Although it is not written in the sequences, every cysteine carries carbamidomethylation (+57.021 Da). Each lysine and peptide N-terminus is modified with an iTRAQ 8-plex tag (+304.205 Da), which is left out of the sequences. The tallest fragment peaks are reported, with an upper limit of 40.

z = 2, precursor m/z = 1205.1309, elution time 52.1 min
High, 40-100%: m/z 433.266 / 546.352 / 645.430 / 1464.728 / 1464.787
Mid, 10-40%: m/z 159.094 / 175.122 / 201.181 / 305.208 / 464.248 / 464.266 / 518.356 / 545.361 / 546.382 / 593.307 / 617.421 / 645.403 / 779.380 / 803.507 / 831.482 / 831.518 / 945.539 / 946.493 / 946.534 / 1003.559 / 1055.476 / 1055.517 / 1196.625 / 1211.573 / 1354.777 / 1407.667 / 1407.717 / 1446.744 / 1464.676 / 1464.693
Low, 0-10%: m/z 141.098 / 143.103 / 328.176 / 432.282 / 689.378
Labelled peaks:
- y1, 175.122
- y4, 464.266
- y5, 593.307
- y6, 779.380
- y8, 1055.476
- y10, 1211.573
- y12, 1407.717
- y13, 1464.728
- b1, 433.266
- b2, 546.352
- b3, 645.430
- b4, 831.518
- b5, 945.539
- b10, 1354.777
- y13-H2O, 1446.744
- a2, 518.356
- a3, 617.421
- a4, 803.507
- precursor-NH3^2, 1196.625
- imm W, 159.094
Candidates, best first:
#1 QIVWNGPVGVFEWEAFAR [99%]
Modified residues: only the fixed ones | Theoretical neutral mass: 2408.2584 Da | Intensity explained: 64% | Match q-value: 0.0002 | Protein match: Phosphoglycerate kinase 1 (Pgk1, P09411) | Position in protein: 333-350

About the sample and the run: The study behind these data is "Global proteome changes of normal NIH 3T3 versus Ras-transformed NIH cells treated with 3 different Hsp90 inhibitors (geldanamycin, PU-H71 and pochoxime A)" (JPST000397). This sample is of Mus musculus origin. Conditions of this sample: material: cultured fibroblast cells; time: 24 h treatment; medium: DMEM with 10% fetal bovine serum; mixed in run: normal NIH-3T3 and Ras-transformed NIH-3T3 cells treated with vehicle (DMSO), geldanamycin, PU-H71 or pochoxime A. Proteolysis: trypsin. Recorded on TripleTOF 5600.